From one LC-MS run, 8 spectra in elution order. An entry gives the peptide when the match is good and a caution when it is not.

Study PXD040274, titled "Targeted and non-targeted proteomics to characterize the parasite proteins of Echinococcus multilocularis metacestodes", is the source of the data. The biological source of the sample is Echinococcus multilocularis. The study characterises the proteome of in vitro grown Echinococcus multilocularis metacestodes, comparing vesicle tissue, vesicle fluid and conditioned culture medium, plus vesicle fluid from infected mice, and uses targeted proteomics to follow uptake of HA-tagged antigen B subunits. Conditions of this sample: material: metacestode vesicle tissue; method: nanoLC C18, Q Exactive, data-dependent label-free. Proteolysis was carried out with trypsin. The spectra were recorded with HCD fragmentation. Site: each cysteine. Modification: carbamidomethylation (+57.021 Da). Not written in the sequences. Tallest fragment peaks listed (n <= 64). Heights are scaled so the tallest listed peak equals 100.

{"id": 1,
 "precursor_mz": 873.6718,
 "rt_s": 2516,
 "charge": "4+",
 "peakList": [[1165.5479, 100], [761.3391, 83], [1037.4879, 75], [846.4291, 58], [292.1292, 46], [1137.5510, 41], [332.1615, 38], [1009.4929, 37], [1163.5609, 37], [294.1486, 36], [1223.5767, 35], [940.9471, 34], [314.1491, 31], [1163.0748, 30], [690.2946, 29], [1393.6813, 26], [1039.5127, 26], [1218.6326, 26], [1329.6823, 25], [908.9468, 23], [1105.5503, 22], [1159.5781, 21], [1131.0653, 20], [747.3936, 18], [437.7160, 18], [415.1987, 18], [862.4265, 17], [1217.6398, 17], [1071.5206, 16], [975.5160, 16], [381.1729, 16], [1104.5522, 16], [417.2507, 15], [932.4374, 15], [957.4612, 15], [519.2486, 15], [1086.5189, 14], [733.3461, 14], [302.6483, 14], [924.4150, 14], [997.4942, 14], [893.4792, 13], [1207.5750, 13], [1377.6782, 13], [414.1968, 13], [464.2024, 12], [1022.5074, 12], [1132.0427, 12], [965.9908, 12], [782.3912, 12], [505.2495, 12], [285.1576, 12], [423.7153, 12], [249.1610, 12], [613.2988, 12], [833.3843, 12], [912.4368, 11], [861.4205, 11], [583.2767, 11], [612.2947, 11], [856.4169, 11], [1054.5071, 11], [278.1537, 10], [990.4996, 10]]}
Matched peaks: y_2+ 294.1486, y_7+ 856.4169, y_8+ 957.4612, y_9+ 1086.5189, y_10+ 1223.5767, y_10++ 612.2947, y_12+ 1393.6813, y_14++ 782.3912, y_16++ 912.4368, y_17++ 940.9471, y_18++ 997.4942, y_21++ 1163.0748, y_27+++ 1009.4929, b_3+ 464.2024, b_5+ 690.2946, b_6+ 761.3391, b_6++ 381.1729, b_7++ 437.7160, b_8+ 1037.4879, b_8++ 519.2486, b_9+ 1165.5479, b_9++ 583.2767, y_8-CH4SO+ 893.4792, y_10-CH4SO+ 1159.5781, y_12-CH4SO+ 1329.6823, y_17-CH4SO++ 908.9468, y_17-NH3++ 932.4374, y_20-H2O++ 1105.5503, y_21-CH4SO++ 1131.0653, a_6+ 733.3461, a_9+ 1137.5510, int YQ 292.1292, int PSF-H2O 314.1491, int PSF 332.1615
Candidates, best first:
  FRCPEALYQPSFLGMEAVGIHETTFNSIM(ox)K with an M+2 precursor, probability 0.99
Calculated mass: 3488.6567 Da; Explained intensity: 66%

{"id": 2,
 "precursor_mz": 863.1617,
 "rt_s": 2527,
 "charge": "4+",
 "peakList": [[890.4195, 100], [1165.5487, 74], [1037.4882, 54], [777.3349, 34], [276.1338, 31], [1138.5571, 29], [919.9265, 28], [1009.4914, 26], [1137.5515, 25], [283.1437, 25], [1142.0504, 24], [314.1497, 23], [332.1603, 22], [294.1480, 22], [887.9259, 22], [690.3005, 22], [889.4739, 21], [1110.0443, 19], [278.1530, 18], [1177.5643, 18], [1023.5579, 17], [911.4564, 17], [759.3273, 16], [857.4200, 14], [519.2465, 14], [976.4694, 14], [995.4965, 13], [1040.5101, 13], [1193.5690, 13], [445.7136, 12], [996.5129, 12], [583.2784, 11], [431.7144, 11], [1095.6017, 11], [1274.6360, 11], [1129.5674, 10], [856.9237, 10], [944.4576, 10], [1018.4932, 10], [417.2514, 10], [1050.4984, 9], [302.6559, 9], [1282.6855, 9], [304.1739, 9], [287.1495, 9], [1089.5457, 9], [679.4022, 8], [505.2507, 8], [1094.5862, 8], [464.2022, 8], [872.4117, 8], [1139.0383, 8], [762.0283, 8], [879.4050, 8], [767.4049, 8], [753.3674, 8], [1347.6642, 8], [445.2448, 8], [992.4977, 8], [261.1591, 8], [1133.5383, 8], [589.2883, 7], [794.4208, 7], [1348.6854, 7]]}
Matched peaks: y_2+ 278.1530, y_8+ 911.4564, y_9+ 1040.5101, y_10+ 1177.5643, y_10++ 589.2883, y_12+ 1347.6642, y_14++ 753.3674, y_17++ 919.9265, y_18++ 976.4694, y_21++ 1142.0504, b_2+ 304.1739, b_3+ 464.2022, b_5+ 690.3005, b_6+ 777.3349, b_7+ 890.4195, b_7++ 445.7136, b_8+ 1037.4882, b_8++ 519.2465, b_9+ 1165.5487, b_9++ 583.2784, y_4-NH3+ 445.2448, y_17-CH4SO++ 887.9259, y_21-CH4SO++ 1110.0443, y_21-NH3++ 1133.5383, b_2-NH3+ 287.1495, b_6-H2O+ 759.3273, b_7-H2O+ 872.4117, a_8+ 1009.4914, a_9+ 1137.5515, int LF 261.1591, int FQ 276.1338, int PSF-H2O 314.1497, int PSF 332.1603, a_9+ 13C 1138.5571
Candidates, best first:
  FRCPESLFQPSFLGM(ox)ESAGIHESTFNAIMK with an M+2 precursor, probability 0.99
Calculated mass: 3446.6098 Da; Explained intensity: 69%

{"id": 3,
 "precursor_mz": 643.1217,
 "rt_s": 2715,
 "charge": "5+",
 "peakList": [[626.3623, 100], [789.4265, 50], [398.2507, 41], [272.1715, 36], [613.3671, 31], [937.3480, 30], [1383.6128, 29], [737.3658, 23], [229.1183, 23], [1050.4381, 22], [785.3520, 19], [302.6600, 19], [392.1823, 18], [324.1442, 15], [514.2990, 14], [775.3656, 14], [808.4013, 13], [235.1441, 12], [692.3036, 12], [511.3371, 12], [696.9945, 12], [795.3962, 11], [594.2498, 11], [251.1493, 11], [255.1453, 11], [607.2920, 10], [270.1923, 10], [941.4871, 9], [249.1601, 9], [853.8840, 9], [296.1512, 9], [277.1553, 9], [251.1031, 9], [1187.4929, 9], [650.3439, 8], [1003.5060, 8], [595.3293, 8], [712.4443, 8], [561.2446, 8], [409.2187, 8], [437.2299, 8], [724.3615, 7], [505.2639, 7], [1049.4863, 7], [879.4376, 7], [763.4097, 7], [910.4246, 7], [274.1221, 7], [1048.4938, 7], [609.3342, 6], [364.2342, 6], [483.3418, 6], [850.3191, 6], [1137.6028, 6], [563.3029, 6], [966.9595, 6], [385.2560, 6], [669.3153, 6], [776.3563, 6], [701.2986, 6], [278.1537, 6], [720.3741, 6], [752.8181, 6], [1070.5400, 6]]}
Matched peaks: y_2+ 272.1715, y_3+ 385.2560, y_4+ 514.2990, y_5+ 613.3671, b_18+++ 669.3153, y_2-NH3+ 255.1453, b_13-H2O++ 724.3615
Candidates, best first:
  HGPISPFHDINLHHDSSNTFNMVVEIPR with an M+1 precursor, probability 0.75

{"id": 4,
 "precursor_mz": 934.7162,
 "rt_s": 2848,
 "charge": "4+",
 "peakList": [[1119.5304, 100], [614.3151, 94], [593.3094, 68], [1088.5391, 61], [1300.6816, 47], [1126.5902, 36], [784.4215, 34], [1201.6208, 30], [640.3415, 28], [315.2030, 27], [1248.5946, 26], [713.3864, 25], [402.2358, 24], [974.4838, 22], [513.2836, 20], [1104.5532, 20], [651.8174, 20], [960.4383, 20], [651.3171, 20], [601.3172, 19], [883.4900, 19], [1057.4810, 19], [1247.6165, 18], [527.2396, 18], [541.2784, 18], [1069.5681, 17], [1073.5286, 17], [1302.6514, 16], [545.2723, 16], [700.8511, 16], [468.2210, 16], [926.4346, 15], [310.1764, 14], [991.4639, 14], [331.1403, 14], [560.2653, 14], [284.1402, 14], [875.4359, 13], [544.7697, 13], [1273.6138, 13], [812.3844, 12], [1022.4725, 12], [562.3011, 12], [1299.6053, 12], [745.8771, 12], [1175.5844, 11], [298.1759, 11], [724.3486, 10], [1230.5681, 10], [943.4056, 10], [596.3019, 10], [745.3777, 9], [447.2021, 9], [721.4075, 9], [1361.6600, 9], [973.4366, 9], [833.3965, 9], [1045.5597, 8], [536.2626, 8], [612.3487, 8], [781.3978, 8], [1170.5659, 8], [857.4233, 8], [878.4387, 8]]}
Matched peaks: y_2+ 310.1764, y_4+ 593.3094, y_5+ 724.3486, y_7++ 468.2210, y_8+ 1022.4725, y_9+ 1119.5304, y_9++ 560.2653, y_10+ 1248.5946, y_11+ 1361.6600, b_5+ 562.3011, b_8+ 875.4359, b_9+ 974.4838, b_10+ 1088.5391, b_10++ 544.7697, b_11+ 1201.6208, b_11++ 601.3172, b_12+ 1300.6816, y_10-H2O+ 1230.5681, b_5-NH3+ 545.2723, b_8-H2O+ 857.4233, b_10-NH3++ 536.2626, b_21-H2O++ 1104.5532, b_24-NH3++ 1299.6053, int PW 284.1402, int PIS 298.1759, int SGW 331.1403, int PWY 447.2021, int PISGW 541.2784, int PISGWV 640.3415
Candidates, best first:
  KVGYNPDTVNIVPISGWVGDNM(ox)LEPSPNMPWYK with an M+2 precursor, probability 0.80
  KVGYNPDTVNIVPISGWVGDN(deam)M(ox)LEPSPNMPWYK with an M+1 precursor, probability 0.05

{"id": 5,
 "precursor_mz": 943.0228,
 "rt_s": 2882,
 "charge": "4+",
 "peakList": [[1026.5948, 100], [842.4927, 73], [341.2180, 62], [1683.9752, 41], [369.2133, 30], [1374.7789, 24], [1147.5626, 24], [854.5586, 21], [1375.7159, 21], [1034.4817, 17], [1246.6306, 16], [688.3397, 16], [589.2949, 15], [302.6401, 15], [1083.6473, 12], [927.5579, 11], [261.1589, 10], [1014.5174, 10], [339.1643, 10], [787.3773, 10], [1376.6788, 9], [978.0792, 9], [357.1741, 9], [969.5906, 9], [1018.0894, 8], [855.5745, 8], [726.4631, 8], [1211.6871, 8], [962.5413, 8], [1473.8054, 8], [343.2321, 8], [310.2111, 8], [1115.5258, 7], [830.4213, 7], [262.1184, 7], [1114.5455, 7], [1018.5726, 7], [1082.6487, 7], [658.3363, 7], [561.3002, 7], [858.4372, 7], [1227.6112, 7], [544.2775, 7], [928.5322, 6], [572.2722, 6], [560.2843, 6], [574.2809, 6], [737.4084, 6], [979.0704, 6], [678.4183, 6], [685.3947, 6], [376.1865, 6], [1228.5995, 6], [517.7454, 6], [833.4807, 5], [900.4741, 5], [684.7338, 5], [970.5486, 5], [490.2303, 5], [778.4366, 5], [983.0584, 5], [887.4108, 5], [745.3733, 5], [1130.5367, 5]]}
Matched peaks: y_3+ 343.2321, y_6+ 726.4631, y_7+ 854.5586, y_8+ 969.5906, y_9+ 1082.6487, y_11+ 1374.7789, y_14+ 1683.9752, y_14++ 842.4927, y_16++ 927.5579, y_17++ 978.0792, y_18++ 1026.5948, y_18+++ 684.7338, b_2+ 261.1589, b_3+ 376.1865, b_4+ 490.2303, b_5+ 589.2949, b_9+ 1034.4817, b_9++ 517.7454, b_10+ 1147.5626, b_10++ 574.2809, b_11+ 1246.6306, b_12++ 688.3397, b_15++ 858.4372, y_14-H2O++ 833.4807, y_18-NH3++ 1018.0894, b_5-NH3+ 572.2722, b_10-NH3+ 1130.5367, b_11-H2O+ 1228.5995, a_5+ 561.3002, int PLV 310.2111, int ELN-H2O 339.1643, int LNI 341.2180, int ELN 357.1741, int IPTG 369.2133, y_9+ 13C 1083.6473
Candidates, best first:
  FLDNVSDKDIVELNIPTGIPLVYELDKNLRPVK with an M+2 precursor, probability 0.95
Calculated mass: 3766.0557 Da; Explained intensity: 73%

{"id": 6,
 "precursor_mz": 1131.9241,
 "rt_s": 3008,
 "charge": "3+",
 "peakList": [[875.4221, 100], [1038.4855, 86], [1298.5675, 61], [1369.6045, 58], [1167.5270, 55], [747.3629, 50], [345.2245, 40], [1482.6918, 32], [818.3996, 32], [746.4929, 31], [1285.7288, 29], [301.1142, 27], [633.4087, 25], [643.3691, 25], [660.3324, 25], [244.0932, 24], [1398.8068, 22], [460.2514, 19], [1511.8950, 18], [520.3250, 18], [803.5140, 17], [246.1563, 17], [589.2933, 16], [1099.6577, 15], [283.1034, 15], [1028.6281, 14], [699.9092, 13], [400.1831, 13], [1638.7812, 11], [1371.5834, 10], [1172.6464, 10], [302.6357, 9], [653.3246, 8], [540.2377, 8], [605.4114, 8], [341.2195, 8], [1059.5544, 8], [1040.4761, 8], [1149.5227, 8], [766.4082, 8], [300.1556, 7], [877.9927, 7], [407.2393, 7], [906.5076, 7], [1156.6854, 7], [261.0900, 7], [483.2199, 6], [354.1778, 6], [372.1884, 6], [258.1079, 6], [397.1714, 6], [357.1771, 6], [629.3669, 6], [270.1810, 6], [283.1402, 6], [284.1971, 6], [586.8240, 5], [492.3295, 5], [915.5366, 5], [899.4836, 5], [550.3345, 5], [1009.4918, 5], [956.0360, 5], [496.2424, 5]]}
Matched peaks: y_2+ 246.1563, y_3+ 345.2245, y_4+ 460.2514, y_5+ 589.2933, y_6+ 660.3324, y_7+ 747.3629, y_8+ 818.3996, y_9+ 875.4221, y_10+ 1038.4855, y_11+ 1167.5270, y_12+ 1298.5675, y_13+ 1369.6045, y_14+ 1482.6918, y_16+ 1638.7812, b_3+ 284.1971, b_5+ 520.3250, b_6+ 633.4087, b_7+ 746.4929, b_8+ 803.5140, b_10+ 1028.6281, b_11+ 1099.6577, b_11++ 550.3345, b_12+ 1156.6854, b_13+ 1285.7288, b_13++ 643.3691, b_14+ 1398.8068, b_14++ 699.9092, b_15+ 1511.8950, b_17++ 877.9927, b_18++ 906.5076, b_19++ 956.0360, y_11-H2O+ 1149.5227, a_5+ 492.3295, a_6+ 605.4114, int NE 244.0932, int AGE 258.1079, int ME 261.0900, int LGV 270.1810, int NEG-H2O 283.1034, int GPQ 283.1402, int GEL 300.1556, int NEG 301.1142, int LIN 341.2195, int GPQA 354.1778, int INE 357.1771, int NEGV 400.1831, int LGVH 407.2393, int PQAGE 483.2199
Candidates, best first:
  ILGVHLLGPQAGELINEGVLAMEYGASAEDVAR with an M+1 precursor, probability 0.99
Calculated mass: 3391.7446 Da; Explained intensity: 90%

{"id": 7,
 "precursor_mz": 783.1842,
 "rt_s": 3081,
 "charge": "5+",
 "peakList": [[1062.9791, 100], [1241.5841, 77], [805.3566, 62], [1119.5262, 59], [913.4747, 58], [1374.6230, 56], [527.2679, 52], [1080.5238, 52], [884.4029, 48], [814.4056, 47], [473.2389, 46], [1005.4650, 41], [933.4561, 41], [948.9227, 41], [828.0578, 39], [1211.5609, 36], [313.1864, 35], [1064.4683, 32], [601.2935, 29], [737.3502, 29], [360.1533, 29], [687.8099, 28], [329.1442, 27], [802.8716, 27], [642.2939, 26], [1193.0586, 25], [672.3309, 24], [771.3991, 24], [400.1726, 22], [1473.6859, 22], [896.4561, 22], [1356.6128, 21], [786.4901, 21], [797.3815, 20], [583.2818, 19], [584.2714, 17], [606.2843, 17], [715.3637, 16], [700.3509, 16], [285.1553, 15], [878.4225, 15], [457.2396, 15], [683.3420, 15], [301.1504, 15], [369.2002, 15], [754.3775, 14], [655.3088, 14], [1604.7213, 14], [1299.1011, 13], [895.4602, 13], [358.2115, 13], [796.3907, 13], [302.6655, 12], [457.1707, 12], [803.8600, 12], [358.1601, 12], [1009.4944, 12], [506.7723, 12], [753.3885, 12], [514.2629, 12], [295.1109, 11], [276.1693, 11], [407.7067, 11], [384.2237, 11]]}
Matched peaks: y_3+ 369.2002, y_5+ 527.2679, y_6+ 642.2939, y_7+ 805.3566, y_8+ 933.4561, y_9+ 1080.5238, y_10+ 1211.5609, y_10++ 606.2843, y_11+ 1374.6230, y_11++ 687.8099, y_12+ 1473.6859, y_12++ 737.3502, y_13+ 1604.7213, y_13++ 802.8716, y_14++ 884.4029, y_15++ 948.9227, y_16++ 1005.4650, y_17++ 1062.9791, y_18++ 1119.5262, y_19++ 1193.0586, b_4+ 313.1864, b_6+ 514.2629, b_7+ 601.2935, b_9+ 814.4056, b_10+ 913.4747, y_11-H2O+ 1356.6128, b_7-H2O+ 583.2818, b_7-NH3+ 584.2714, b_8-NH3+ 683.3420, b_9-H2O+ 796.3907, b_9-NH3+ 797.3815, b_10-H2O+ 895.4602, b_10-NH3+ 896.4561, int FK 276.1693, int AVN 285.1553, int YM 295.1109, int NSV 301.1504, int VND 329.1442, int DLE 358.1601, int ASNS 360.1533, int NVVA 384.2237
Candidates, best first:
  AAVASNSVNVVAVNDP(ox)FIDLEYMVYMFKYDSAHGR with an M+3 precursor, probability 0.99
Calculated mass: 3907.8549 Da; Explained intensity: 72%

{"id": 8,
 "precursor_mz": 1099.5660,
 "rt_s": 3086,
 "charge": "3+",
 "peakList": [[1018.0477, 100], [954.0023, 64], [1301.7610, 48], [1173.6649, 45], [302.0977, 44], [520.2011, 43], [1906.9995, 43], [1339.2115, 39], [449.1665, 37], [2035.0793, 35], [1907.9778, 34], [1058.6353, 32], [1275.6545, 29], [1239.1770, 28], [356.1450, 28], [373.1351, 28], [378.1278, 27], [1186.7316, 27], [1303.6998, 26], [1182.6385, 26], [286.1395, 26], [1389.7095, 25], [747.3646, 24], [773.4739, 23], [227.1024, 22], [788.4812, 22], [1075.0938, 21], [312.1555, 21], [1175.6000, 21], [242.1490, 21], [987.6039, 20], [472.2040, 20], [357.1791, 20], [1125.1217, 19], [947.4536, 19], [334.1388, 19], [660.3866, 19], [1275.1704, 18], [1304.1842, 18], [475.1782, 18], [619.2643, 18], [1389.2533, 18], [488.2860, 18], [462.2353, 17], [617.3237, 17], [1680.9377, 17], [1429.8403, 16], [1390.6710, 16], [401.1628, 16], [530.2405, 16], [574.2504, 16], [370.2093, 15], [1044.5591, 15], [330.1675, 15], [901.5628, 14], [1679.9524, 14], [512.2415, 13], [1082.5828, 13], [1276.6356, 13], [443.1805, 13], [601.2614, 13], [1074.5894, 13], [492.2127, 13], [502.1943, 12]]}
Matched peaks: nothing assigned
Candidates, best first: none found